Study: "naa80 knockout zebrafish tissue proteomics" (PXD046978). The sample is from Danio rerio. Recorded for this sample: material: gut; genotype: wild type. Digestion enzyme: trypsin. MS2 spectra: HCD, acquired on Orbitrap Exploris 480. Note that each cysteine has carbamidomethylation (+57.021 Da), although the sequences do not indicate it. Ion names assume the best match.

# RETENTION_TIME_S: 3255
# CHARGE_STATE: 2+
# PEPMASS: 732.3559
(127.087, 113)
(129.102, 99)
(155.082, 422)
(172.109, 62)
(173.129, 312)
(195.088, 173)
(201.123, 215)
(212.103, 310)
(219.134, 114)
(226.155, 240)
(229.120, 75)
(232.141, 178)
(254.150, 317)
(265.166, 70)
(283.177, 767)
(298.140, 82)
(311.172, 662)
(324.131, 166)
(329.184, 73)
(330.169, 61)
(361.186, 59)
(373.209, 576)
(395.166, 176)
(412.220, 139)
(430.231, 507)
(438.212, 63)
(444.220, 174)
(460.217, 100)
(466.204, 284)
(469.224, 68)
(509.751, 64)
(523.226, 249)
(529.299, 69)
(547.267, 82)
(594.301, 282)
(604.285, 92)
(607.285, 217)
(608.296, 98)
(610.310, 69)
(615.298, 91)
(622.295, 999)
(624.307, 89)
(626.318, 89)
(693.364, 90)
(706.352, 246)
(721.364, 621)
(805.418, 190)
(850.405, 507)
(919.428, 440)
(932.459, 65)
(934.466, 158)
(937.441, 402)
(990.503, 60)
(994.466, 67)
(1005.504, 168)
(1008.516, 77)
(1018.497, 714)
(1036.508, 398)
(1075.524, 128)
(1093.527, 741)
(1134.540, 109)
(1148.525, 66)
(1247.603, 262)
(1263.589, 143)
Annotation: {"232.14": "y2", "444.22": "y4", "607.29": "y5", "706.35": "y6", "805.42": "y7", "934.47": "y8", "1005.50": "y9", "1134.54": "y10", "1263.59": "y11", "201.12": "b2", "330.17": "b3", "173.13": "a2"}
Ranked matches:
1. TVEEAEVVYPDGR [0.90]
Precursor error: +2.2 ppm; Cleavages seen: 9 of 12; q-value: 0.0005; From protein: Phenylalanine--tRNA ligase beta subunit (farsb, Q5RKM6); Location: 285-297; Measured neutral mass: 1462.697 Da; Order not shown by the fragments: T1-V2, P10-D11, G12-R13